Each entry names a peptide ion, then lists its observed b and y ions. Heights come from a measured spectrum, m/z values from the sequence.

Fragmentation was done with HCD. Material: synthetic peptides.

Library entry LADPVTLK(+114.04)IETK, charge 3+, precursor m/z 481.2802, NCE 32
147.113 14 y1
185.128 37 b2
248.160 47 y2
300.155 27 b3
366.716 4 y5++
377.203 21 y3
397.208 13 b4
423.258 8 y6++
473.782 6 y7++
490.287 52 y4
496.277 14 b5
523.316 2 y8++
571.843 68 y9++
597.324 14 b6
629.356 6 y10++
664.875 2 y11++
710.408 3 b7
732.425 68 y5
845.509 43 y6
946.557 100 y7
1045.625 17 y8
1142.678 6 y9

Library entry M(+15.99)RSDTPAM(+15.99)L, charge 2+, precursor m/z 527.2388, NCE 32
132.102 5 y1
279.137 32 y2
304.129 4 b5++
350.174 2 y3
352.655 18 b6++
388.174 15 b7++
447.227 12 y4
461.691 5 b8++
506.203 20 b4
607.250 72 b5
775.340 100 b7
922.376 10 b8

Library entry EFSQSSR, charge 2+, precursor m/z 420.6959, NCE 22
175.119 11 y1
239.124 11 y4++
262.151 19 y2
277.118 13 b2
282.640 42 y5++
349.183 100 y3
477.242 18 y4
564.274 73 y5

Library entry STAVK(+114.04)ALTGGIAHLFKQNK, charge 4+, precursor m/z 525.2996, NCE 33
131.081 2 y2++
147.113 9 y1
189.087 30 b2
260.124 12 b3
261.156 14 y2
336.687 1 b6++
359.193 9 b4
389.214 6 y3
404.900 2 y11+++
438.582 5 y12+++
441.246 2 b13+++
457.764 12 y7++
493.283 17 y8++
517.309 12 y4
549.825 4 y9++
578.335 21 y10++
580.669 19 y15+++
601.330 4 b5
606.846 77 y11++
613.348 2 b17+++
613.691 15 y16+++
637.371 8 y17+++
651.362 2 b18+++
657.370 100 y12++
664.378 20 y5
671.053 1 y18+++
672.367 10 b6
713.912 22 y13++
749.430 36 y14++
777.462 16 y6
785.452 4 b7
870.499 13 y15++
914.521 13 y7
985.558 8 y8
1212.685 1 y11
1313.732 1 y12

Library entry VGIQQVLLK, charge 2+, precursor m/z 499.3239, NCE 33
147.113 40 y1
157.097 18 b2
260.197 33 y2
270.181 5 b3
364.737 6 y6++
373.281 28 y3
398.240 5 b4
421.279 9 y7++
472.349 19 y4
526.298 16 b5
600.408 39 y5
625.367 4 b6
728.466 92 y6
738.451 3 b7
841.551 20 y7
898.572 100 y8

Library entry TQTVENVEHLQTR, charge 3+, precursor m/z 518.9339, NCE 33
175.119 15 y1
230.114 83 b2
276.167 13 y2
327.688 20 y5++
331.161 11 b3
392.209 7 y6++
404.225 32 y3
441.743 10 y7++
498.765 41 y8++
517.309 41 y4
563.286 75 y9++
612.820 43 y10++
640.318 1 b11++
654.368 62 y5
663.344 100 y11++
673.315 2 b6
783.411 60 y6
882.479 16 y7
996.522 20 y8
1125.565 28 y9

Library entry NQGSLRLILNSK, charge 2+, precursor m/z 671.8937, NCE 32
147.113 44 y1
234.145 84 y2
243.109 44 b2
300.130 5 b3
348.188 59 y3
385.219 9 b7++
387.162 4 b4
441.761 9 b8++
461.272 54 y4
478.816 4 y8++
498.303 7 b9++
550.843 12 y10++
555.325 4 b10++
574.356 7 y5
598.841 6 b11++
614.872 23 y11++
656.347 14 b6
687.440 7 y6
769.432 21 b7
843.541 6 y7
882.516 63 b8
956.625 7 y8
995.600 72 b9
1043.657 15 y9
1100.679 100 y10
1109.643 60 b10
1196.675 18 b11

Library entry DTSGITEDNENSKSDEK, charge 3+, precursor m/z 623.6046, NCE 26
147.113 3 y1
217.082 16 b2
276.155 11 y2
304.114 1 b3
361.135 7 b4
474.219 5 b5
478.214 4 y4
525.739 3 y9++
583.252 10 y10++
647.773 14 y11++
693.341 2 y6
698.297 100 y12++
754.839 16 y13++
783.350 39 y14++
807.384 3 y7
826.866 76 y15++
936.427 1 y8
1050.470 3 y9
1165.497 4 y10
1294.539 2 y11
1395.587 2 y12

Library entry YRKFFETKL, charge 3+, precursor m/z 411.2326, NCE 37
132.102 78 y1
260.197 45 y2
298.171 25 b4++
320.172 74 b2
361.245 19 y3
448.267 100 b3
490.287 14 y4
595.335 36 b4
742.404 20 b5
871.446 48 b6

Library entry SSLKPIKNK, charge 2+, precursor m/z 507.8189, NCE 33
147.113 61 y1
175.071 10 b2
261.156 33 y2
364.245 6 y6++
389.251 16 y3
434.766 8 b8++
464.303 4 y8++
502.335 6 y4
513.303 4 b5
599.388 100 y5
626.387 9 b6
727.482 24 y6
754.482 8 b7
840.567 10 y7
868.525 6 b8

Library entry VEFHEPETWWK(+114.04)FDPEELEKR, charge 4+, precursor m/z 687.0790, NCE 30
152.111 1 y2++
175.119 10 y1
229.118 19 b2
273.174 5 y4++
303.214 16 y2
321.648 1 b5++
337.695 7 y5++
370.174 1 b6++
402.217 1 y6++
432.257 14 y3
434.695 3 b7++
450.743 100 y7++
468.909 3 y10+++
508.256 11 y8++
513.246 9 b4
530.935 26 y11+++
545.341 19 y4
578.259 3 b9++
581.791 33 y9++
592.962 8 y12+++
626.644 3 y13+++
642.288 38 b5
674.383 27 y5
691.311 10 b15+++
702.009 5 y15+++
702.859 52 y10++
790.710 5 y17+++
792.367 5 b11++
795.899 45 y11++
803.426 9 y6
839.733 3 y18+++
868.384 13 b7
882.747 2 y19+++
888.939 11 y12++
900.479 47 y7
923.415 6 b13++
939.463 4 y13++
969.431 20 b8
1015.505 13 y8
1036.463 2 b15++
1052.510 6 y15++
1117.032 1 y16++
1155.510 13 b9
1157.526 2 b17++
1162.574 13 y9
1341.590 3 b10
1404.712 1 y10

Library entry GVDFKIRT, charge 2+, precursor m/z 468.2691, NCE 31
120.066 10 y1
157.097 32 b2
259.176 4 y4++
272.124 25 b3
276.167 16 y2
332.711 34 y5++
389.251 41 y3
390.224 34 y6++
408.740 8 b7++
439.758 8 y7++
517.346 45 y4
660.372 6 b6
664.414 55 y5
779.441 100 y6

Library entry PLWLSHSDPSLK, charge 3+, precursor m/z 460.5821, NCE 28
147.113 28 y1
211.144 33 b2
260.197 8 y2
347.229 5 y3
367.703 6 b6++
392.203 8 y7++
397.223 11 b3
411.219 24 b7++
435.719 13 y8++
444.282 100 y4
468.732 33 b8++
492.261 14 y9++
510.307 3 b4
559.309 4 y5
560.775 6 b10++
585.301 73 y10++
597.340 5 b5
641.843 45 y11++
646.341 17 y6
734.398 3 b6
783.400 5 y7
821.430 3 b7
870.432 18 y8
936.457 2 b8
983.516 6 y9
1120.542 3 b10